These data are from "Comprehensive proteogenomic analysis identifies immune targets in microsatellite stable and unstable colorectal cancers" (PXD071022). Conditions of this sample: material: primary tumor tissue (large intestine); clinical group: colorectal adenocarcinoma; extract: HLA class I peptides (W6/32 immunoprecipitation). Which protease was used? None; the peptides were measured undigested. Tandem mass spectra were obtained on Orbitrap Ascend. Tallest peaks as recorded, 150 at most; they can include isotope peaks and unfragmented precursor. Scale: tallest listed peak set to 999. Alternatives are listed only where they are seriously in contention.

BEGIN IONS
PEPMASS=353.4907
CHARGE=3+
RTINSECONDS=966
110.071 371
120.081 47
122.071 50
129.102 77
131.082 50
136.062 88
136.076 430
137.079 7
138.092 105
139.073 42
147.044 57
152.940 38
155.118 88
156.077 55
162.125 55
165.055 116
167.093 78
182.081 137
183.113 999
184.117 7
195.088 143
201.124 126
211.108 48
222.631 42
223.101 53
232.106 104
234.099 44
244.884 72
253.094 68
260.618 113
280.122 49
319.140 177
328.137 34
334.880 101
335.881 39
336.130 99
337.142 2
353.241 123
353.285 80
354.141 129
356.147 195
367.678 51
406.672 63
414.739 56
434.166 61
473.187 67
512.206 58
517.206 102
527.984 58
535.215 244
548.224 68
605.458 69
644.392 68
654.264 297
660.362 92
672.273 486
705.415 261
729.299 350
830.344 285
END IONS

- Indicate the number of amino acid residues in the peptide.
  The peptide is 9 residues long.

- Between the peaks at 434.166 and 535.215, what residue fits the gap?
  With a residue mass of 101.048, threonine (T) matches the gap of 101.049.

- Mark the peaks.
  y1 (182.081), y2 (319.140), y3 (434.166), y4 (535.215), y5 (672.273), y6 (729.299), y7 (830.344), y4-H2O (517.206), y5-H2O (654.264), y6-H2O 2+ (356.147), y7-H2O 2+ (406.672), b2-H2O (211.108), a2 (201.124), int(GH-CO) (167.093), int(GH) (195.088), int(DH) (253.094), int(HTD-H2O) (336.130), int(HTD) (354.141), H immonium (110.071), Y immonium (136.076), Y immonium 13C (137.079)

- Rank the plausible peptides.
  EVTGHTDHY (99%)

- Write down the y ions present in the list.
  y1, y2, y3, y4, y5, y6 and y7.